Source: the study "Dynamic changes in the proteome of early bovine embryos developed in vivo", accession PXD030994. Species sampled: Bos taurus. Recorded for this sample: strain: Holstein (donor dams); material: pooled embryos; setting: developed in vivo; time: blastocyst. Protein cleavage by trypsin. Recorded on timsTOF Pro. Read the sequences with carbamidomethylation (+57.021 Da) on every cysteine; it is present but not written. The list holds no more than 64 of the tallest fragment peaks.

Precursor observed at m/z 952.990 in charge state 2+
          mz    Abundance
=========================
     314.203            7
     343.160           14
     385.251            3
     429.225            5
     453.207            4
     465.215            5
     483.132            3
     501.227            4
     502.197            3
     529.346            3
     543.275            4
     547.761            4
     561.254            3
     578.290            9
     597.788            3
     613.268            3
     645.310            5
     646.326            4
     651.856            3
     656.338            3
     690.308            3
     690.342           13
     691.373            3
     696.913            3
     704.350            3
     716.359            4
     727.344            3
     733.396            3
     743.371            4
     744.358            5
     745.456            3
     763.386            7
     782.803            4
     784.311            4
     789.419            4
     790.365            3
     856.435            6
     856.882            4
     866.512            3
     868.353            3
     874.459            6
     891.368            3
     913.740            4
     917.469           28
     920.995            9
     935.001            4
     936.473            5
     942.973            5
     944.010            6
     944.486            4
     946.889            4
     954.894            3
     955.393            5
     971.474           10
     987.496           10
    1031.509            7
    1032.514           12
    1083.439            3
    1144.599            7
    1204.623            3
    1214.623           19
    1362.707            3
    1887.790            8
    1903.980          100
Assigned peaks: 465.215 -> y4 | 578.290 -> y5 | 691.373 -> y6 | 917.469 -> y8 | 1031.509 -> y9 | 1144.599 -> y10 | 1362.707 -> y12 | 314.203 -> b3 | 429.225 -> b4 | 543.275 -> b5 | 690.342 -> b6 | 874.459 -> b8 | 1214.623 -> b11 | 743.371 -> b7-H2O | 744.358 -> b7-NH3 | 856.435 -> b8-H2O | 971.474 -> b9-NH3 | 944.486 -> precursor-NH3²⁺ | 343.160 -> int(IDN)
Top candidate: SLIDNFALNPEILCSAK, probability 99%
PTMs: only the fixed ones; Elemental formula: C84H137N21O27S; Calculated mass: 1903.9713 Da; Explained intensity: 36%; Bond coverage: 10 of 16; Protein: Telomere-associated protein RIF1 (RIF1, E1BCK1); Taxon: Bos taurus; Observed mass: 1903.965 Da; Order not fixed by the main ion series: S1-I3, P10-E11, C14-K17